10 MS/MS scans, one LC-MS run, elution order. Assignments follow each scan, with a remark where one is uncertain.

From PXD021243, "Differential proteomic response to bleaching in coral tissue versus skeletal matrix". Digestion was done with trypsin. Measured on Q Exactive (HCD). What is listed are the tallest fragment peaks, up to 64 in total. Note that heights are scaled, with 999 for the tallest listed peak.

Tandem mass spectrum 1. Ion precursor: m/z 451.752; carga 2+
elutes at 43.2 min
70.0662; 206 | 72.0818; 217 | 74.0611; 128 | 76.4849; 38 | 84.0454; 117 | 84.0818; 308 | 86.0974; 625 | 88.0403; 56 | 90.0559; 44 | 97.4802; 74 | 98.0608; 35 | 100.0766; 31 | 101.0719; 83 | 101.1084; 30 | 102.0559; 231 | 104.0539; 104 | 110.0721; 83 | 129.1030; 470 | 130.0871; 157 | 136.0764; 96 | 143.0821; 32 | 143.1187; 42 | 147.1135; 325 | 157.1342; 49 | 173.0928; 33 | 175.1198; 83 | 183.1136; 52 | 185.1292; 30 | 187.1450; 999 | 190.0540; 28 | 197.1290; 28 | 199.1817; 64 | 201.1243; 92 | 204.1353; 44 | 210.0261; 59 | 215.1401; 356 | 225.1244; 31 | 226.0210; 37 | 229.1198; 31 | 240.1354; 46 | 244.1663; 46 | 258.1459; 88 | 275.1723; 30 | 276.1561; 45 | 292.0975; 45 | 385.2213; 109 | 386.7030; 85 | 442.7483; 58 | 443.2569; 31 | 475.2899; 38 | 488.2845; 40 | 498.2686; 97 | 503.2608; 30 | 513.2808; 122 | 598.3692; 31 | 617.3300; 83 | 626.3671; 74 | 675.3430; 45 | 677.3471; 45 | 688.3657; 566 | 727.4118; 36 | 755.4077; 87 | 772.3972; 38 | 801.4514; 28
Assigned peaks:
72.0818,imm(V)
74.0611,a1+
84.0454,imm(E-H2O)
84.0818,imm(K-NH3)
86.0974,imm(L/I)
101.1084,imm(K)
102.0559,imm(E)
129.1030,y1-H2O+
130.0871,y1-NH3+
147.1135,y1+
157.1342,internal LA-CO
185.1292,internal LA
187.1450,a2+
197.1290,b2-H2O+
215.1401,b2+
442.7483,p-H2O++
488.2845,y5+
617.3300,y6+
688.3657,y7+
801.4514,y8+
First choice: TLAENAGVK (secure, 99%)
PTMs: none | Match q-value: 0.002 | Observed mass: 901.489 Da

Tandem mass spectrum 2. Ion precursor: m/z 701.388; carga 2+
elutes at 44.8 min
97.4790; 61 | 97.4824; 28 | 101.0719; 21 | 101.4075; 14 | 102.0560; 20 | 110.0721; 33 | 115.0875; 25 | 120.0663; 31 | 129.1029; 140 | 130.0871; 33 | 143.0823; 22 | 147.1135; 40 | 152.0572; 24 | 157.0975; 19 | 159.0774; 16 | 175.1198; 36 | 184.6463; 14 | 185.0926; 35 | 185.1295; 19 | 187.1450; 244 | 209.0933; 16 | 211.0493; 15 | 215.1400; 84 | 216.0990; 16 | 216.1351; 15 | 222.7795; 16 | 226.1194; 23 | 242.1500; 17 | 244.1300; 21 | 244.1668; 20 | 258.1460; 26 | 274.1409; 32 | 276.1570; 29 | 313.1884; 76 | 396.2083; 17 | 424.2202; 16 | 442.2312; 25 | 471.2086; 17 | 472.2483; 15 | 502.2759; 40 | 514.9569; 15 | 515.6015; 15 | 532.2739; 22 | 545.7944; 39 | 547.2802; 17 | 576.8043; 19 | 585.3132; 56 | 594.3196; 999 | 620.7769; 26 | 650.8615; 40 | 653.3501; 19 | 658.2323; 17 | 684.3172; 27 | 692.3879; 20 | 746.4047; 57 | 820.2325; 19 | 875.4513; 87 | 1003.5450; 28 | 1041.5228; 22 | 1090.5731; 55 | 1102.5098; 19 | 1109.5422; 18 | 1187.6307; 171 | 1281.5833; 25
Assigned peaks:
101.0719,imm(Q)
102.0560,imm(E)
129.1029,y1-H2O+
130.0871,y1-NH3+
147.1135,y1+
157.0975,internal PS-CO
185.0926,internal PS
187.1450,a2+
215.1400,b2+
216.1351,internal SK
242.1500,internal IQ
258.1460,y2-H2O+
276.1570,y2+
313.1884,internal PSK
442.2312,internal PSKE
502.2759,y8++
532.2739,y4+
545.7944,y9++
585.3132,y10-H2O++
594.3196,y10++
650.8615,y11++
746.4047,y6+
875.4513,y7+
1003.5450,y8+
1090.5731,y9+
1187.6307,y10+
First choice: TLPSKETIQQEK (secure, 99%)
PTMs: none | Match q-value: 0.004 | Observed mass: 1400.761 Da | Cleavage: one end was not made by the enzyme

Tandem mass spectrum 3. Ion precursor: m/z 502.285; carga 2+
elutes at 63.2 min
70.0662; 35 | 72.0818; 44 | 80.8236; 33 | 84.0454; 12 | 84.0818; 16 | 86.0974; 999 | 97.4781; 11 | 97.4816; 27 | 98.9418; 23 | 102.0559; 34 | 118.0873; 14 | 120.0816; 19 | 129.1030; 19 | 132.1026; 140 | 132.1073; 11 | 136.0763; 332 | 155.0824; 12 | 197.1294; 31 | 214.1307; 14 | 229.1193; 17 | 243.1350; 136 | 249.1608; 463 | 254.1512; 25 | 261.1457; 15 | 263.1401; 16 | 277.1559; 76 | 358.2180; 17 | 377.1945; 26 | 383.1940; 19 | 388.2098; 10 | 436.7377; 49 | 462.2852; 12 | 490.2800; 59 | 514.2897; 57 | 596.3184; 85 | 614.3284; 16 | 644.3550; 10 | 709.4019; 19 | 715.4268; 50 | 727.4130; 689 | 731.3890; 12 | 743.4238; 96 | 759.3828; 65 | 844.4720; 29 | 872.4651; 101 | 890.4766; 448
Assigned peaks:
70.0662,imm(P)
72.0818,imm(V)
84.0454,imm(E-H2O)
86.0974,imm(L/I)
102.0559,imm(E)
132.1026,y1+
136.0763,imm(Y)
155.0824,internal PG
214.1307,internal GR
229.1193,internal VE
243.1350,y2-H2O+
249.1608,a2+
254.1512,internal PGV
261.1457,y2+
277.1559,b2+
377.1945,internal YGR
383.1940,internal PGVE
436.7377,b8++
462.2852,a4+
490.2800,b4+
514.2897,y5+
644.3550,b6+
709.4019,y7-H2O+
715.4268,a7+
727.4130,y7+
743.4238,b7+
844.4720,a8+
872.4651,b8+
890.4766,y8+
First choice: IYGRPGVEL (secure, 99%)
PTMs: none | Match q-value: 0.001 | Observed mass: 1002.555 Da | Cleavage: one end was not made by the enzyme

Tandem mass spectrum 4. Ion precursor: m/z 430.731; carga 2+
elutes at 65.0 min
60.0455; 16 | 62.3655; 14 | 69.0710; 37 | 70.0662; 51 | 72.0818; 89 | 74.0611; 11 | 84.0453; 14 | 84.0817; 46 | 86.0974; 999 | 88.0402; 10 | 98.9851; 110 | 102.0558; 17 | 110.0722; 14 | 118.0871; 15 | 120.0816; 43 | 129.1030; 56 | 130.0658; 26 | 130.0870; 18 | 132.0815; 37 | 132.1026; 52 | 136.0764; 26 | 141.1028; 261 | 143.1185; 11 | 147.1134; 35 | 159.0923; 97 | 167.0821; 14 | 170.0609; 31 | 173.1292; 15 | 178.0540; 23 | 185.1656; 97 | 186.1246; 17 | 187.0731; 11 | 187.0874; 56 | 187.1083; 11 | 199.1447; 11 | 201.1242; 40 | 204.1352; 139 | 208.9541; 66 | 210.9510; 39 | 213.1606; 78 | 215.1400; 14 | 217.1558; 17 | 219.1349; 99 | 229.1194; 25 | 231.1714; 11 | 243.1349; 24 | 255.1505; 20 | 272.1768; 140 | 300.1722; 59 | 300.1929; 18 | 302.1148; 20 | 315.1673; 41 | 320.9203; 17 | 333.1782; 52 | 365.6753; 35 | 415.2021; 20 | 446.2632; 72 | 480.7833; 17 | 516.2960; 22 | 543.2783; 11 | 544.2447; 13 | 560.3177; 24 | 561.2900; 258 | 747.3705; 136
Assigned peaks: none made
First choice: unidentified
Observed mass: 859.447 Da

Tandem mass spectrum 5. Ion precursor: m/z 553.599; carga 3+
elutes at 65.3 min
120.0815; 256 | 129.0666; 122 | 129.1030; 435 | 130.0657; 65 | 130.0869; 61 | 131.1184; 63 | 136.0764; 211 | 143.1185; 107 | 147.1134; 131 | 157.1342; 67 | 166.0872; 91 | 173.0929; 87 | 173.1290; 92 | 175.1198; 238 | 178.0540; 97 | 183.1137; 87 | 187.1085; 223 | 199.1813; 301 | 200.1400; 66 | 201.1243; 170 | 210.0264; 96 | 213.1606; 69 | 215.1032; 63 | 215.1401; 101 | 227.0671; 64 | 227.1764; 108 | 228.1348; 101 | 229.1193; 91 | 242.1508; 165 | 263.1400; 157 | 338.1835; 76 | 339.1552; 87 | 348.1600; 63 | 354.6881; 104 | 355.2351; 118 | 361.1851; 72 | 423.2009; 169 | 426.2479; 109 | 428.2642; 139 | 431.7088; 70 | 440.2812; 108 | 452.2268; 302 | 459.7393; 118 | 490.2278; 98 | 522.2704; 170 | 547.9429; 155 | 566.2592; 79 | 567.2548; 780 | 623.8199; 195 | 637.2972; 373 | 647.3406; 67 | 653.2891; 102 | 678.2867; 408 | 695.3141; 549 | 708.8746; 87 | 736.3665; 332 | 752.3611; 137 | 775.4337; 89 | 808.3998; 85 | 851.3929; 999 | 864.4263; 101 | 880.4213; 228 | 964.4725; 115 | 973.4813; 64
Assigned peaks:
136.0764,imm(Y)
175.1198,y1+
187.1085,internal VD-CO
201.1243,internal DL-CO
215.1032,internal VD
229.1193,internal DL
242.1508,internal LQ
338.1835,y2+
339.1552,y5-H2O++
348.1600,y5++
423.2009,b4+
452.2268,y3+
522.2704,b5+
567.2548,y4+
637.2972,b6+
678.2867,y5-NH3+
695.3141,y5+
736.3665,b7+
808.3998,y6+
851.3929,b8+
964.4725,b9+
First choice: DGLHVDVDLQDNYR (secure, 99%)
PTMs: none | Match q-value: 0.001 | Observed mass: 1657.775 Da | Cleavage: one end was not made by the enzyme

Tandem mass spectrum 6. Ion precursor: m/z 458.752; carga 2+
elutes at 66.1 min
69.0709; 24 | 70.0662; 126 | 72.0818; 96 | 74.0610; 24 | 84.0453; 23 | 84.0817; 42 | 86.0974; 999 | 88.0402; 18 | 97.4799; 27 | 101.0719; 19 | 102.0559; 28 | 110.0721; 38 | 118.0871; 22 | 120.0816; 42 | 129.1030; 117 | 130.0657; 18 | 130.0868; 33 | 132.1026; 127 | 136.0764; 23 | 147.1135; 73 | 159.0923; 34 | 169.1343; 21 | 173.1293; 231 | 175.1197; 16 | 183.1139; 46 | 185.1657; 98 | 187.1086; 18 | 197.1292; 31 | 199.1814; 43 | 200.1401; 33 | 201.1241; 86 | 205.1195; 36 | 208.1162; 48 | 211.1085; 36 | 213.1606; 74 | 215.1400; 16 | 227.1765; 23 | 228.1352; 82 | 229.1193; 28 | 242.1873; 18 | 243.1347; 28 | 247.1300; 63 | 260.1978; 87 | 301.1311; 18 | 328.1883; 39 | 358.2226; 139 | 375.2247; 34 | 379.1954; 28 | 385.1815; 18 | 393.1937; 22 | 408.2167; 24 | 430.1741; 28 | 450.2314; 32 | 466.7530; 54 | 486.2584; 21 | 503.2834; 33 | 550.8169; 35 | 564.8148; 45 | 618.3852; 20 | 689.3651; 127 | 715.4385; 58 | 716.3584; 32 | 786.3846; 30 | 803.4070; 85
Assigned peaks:
84.0453,imm(Q-NH3)
84.0817,imm(K-NH3)
86.0974,imm(L/I)
88.0402,imm(D)
101.0719,imm(Q)
129.1030,y1-H2O+
130.0868,y1-NH3+
147.1135,y1+
159.0923,imm(W)
200.1401,a2+
201.1241,internal DL-CO
211.1085,b2-NH3+
228.1352,b2+
229.1193,internal DL
242.1873,y2-H2O+
260.1978,y2+
301.1311,internal NW
375.2247,y3+
430.1741,internal WQD
450.2314,p-NH3++
486.2584,y4-NH3+
503.2834,y4+
689.3651,y5+
786.3846,y6-NH3+
803.4070,y6+
First choice: INWQDLK (secure, 99%)
PTMs: none | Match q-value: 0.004 | Observed mass: 915.489 Da

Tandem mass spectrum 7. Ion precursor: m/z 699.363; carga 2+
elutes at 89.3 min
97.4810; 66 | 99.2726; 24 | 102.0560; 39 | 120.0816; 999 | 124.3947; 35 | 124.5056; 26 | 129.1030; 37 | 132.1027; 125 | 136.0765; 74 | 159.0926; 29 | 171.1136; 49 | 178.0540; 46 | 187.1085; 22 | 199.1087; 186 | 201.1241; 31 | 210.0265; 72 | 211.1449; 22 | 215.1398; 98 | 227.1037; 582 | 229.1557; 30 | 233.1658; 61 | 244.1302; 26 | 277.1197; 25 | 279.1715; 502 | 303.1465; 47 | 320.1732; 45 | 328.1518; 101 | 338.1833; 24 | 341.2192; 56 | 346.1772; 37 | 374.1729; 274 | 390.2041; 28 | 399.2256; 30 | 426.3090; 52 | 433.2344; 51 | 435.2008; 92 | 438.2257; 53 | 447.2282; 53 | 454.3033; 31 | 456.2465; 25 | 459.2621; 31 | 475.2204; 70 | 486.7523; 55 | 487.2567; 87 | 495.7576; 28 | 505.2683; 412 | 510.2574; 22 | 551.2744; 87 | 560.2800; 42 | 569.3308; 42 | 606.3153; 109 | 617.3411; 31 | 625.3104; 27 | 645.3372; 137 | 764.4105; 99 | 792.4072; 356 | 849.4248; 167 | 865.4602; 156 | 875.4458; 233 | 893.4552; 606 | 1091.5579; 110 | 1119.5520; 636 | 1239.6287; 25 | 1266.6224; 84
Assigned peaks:
102.0560,imm(E)
120.0816,imm(F)
132.1027,y1+
136.0765,imm(Y)
171.1136,internal TP-CO
199.1087,internal TP
211.1449,internal PL
227.1037,internal PE
277.1197,internal EF
279.1715,y2+
303.1465,b2-NH3+
320.1732,b2+
328.1518,internal TPE
346.1772,internal FTP
374.1729,internal PEF
390.2041,y3-H2O+
435.2008,b3+
438.2257,b7-H2O++
447.2282,b7++
459.2621,internal PLFT
475.2204,internal FTPE
486.7523,b8-H2O++
487.2567,y4-H2O+
495.7576,b8++
505.2683,y4+
551.2744,b9-H2O++
560.2800,b9++
606.3153,y5+
617.3411,a5+
645.3372,b5+
764.4105,a6+
792.4072,b6+
865.4602,a7+
875.4458,b7-H2O+
893.4552,b7+
1091.5579,a9+
1119.5520,b9+
1266.6224,b10+
First choice: YRDPLFTPEFI (secure, 99%)
PTMs: none | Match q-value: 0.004 | Observed mass: 1396.711 Da | Cleavage: one end was not made by the enzyme

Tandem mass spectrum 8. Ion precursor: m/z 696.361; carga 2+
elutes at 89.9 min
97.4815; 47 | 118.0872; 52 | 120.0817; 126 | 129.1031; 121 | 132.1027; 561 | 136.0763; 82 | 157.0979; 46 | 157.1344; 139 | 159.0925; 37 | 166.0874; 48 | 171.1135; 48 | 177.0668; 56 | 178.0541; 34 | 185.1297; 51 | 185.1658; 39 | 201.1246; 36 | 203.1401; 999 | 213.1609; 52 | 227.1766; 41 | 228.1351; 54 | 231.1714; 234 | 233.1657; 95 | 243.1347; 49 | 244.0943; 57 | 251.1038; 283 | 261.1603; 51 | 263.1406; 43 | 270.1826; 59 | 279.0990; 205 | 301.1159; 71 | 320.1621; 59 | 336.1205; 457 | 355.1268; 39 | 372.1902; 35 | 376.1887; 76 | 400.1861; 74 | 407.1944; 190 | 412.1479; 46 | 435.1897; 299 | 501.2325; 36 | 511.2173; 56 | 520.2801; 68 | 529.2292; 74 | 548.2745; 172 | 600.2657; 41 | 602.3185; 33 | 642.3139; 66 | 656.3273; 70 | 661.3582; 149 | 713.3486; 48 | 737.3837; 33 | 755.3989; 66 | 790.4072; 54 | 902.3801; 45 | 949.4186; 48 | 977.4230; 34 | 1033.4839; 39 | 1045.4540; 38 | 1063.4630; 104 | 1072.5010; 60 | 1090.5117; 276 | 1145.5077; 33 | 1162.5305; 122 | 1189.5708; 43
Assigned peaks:
129.1031,internal GV-CO
132.1027,y1+
136.0763,imm(Y)
157.0979,internal GV
171.1135,internal VA
185.1297,y2-H2O+
185.1658,internal VL-CO
203.1401,y2+
213.1609,internal VL
227.1766,internal LL
228.1351,internal GVA
243.1347,internal LE
244.0943,internal DQ
251.1038,a2+
270.1826,internal GVL
279.0990,b2+
301.1159,internal DQG
320.1621,internal YGV
336.1205,b3+
400.1861,internal DQGV
407.1944,a4+
435.1897,b4+
520.2801,a5+
548.2745,b5+
602.3185,y6+
661.3582,b6+
713.3486,y7-H2O+
790.4072,b7+
1033.4839,b9+
1072.5010,b10-H2O+
1090.5117,b10+
1189.5708,b11+
First choice: DYGVLLEDQGVAL (secure, 99%)
PTMs: none | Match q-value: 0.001 | Observed mass: 1390.707 Da | Cleavage: one end was not made by the enzyme

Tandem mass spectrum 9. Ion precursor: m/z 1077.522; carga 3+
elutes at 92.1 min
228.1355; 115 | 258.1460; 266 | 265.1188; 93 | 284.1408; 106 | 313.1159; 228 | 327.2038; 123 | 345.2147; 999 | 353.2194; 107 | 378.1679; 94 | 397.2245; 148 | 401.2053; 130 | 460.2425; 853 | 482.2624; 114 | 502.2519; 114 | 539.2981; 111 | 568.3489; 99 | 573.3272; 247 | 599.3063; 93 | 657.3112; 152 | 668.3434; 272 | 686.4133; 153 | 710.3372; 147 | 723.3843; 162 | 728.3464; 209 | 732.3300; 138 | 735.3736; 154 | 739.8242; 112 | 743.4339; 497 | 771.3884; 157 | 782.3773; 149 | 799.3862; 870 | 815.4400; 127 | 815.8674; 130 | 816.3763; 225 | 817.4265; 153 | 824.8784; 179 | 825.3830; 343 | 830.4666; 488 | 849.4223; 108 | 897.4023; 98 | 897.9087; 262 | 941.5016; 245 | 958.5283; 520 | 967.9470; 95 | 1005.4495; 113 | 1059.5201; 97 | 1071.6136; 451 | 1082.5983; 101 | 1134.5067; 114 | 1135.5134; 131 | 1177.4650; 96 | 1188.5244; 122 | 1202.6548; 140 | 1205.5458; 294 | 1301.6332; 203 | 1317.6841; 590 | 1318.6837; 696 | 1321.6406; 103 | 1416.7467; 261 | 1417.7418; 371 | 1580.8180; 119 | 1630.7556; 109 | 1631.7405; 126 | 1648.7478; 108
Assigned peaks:
258.1460,b3+
327.2038,y3-H2O+
345.2147,y3+
378.1679,internal YVD
460.2425,y4+
573.3272,y5+
686.4133,y6+
743.4339,y7+
First choice: VASMEGNQGYDALNNTYVDMIQAGIIDPTK selected as M+2 (uncertain, 55%)
Observed mass: 3229.544 Da (M+2 peak)

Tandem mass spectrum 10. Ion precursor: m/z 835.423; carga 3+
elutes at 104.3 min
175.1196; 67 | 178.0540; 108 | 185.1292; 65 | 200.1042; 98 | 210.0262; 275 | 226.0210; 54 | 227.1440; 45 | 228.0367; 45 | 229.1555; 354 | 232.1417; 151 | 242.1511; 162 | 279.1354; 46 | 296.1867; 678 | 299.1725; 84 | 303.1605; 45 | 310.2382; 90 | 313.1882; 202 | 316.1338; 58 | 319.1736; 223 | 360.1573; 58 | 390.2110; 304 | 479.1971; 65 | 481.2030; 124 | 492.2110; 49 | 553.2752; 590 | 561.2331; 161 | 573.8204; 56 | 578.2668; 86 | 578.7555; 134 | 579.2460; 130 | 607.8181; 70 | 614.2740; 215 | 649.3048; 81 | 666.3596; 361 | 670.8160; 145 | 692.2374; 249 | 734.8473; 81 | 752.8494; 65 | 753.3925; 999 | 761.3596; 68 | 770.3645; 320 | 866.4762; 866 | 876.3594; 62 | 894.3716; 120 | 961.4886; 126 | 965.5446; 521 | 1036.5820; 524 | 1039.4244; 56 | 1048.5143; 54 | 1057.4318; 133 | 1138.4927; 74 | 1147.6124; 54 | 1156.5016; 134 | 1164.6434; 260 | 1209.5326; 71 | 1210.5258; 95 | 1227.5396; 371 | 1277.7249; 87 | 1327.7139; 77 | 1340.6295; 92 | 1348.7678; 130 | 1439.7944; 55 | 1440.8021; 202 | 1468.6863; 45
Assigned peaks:
175.1196,y1+
185.1292,internal AI
200.1042,internal QA
232.1417,y2+
242.1511,internal IQ
299.1725,internal QAV
313.1882,internal AIQ
316.1338,internal PAM(ox)
319.1736,y3+
360.1573,b3-H2O+
390.2110,y4+
479.1971,internal PAM(ox)Y
492.2110,b4+
553.2752,y5+
561.2331,b5-H2O+
573.8204,y11-H2O++
578.2668,internal PAM(ox)YV
579.2460,b5+
649.3048,internal PAM(ox)YVA
666.3596,y6+
753.3925,y7+
866.4762,y8+
876.3594,b8-H2O+
894.3716,b8+
965.5446,y9+
1036.5820,y10+
1039.4244,b9-H2O+
1057.4318,b9+
1138.4927,b10-H2O+
1147.6124,y11-NH3+
1156.5016,b10+
1164.6434,y11+
1209.5326,b11-H2O+
1210.5258,b11-H2O+ isotope
1227.5396,b11+
1277.7249,y12+
1340.6295,b12+
1348.7678,y13+
1468.6863,b13+
First choice: ETFNSPAM(ox)YVAIQAVLSLYASGR (probable, 95%)
PTMs: oxidation on M8 | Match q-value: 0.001 | Observed mass: 2503.247 Da | Cleavage: one end was not made by the enzyme